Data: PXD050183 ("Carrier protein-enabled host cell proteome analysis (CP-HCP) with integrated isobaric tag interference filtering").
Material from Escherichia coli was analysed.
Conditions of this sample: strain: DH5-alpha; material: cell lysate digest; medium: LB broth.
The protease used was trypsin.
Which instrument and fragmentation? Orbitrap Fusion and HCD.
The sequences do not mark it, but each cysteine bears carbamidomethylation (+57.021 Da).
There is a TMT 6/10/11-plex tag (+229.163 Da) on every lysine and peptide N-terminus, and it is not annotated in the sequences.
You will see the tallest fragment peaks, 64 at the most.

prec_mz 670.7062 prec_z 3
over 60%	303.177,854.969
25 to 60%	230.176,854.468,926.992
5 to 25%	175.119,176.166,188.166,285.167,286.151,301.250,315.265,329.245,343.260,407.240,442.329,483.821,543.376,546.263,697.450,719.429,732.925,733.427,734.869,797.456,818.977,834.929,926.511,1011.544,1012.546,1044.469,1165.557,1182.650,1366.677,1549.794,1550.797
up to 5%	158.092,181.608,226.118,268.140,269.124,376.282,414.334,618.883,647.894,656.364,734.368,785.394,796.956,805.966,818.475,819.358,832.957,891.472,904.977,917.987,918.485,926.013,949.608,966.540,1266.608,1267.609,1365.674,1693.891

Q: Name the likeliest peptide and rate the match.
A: LVTPGIRPQGSEAGDQR
ID confidence: very high

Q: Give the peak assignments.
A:
175.119: y1
303.177: y2
546.263: y5
819.358: y8
1044.469: y10
734.368: y14(2+)
343.260: b1
442.329: b2
543.376: b3
697.450: b5
483.821: b7(2+)
732.925: b12(2+)
796.956: b14(2+)
854.468: b15(2+)
918.485: b16(2+)
158.092: y1-NH3
285.167: y2-H2O
286.151: y2-NH3
1550.797: y15-H2O
949.608: b7-NH3
315.265: a1
414.334: a2
226.118: int(PQ)
733.427: b12(2+) iso1
734.869: y14(2+) iso1
797.456: b14(2+) iso1
854.969: b15(2+) iso1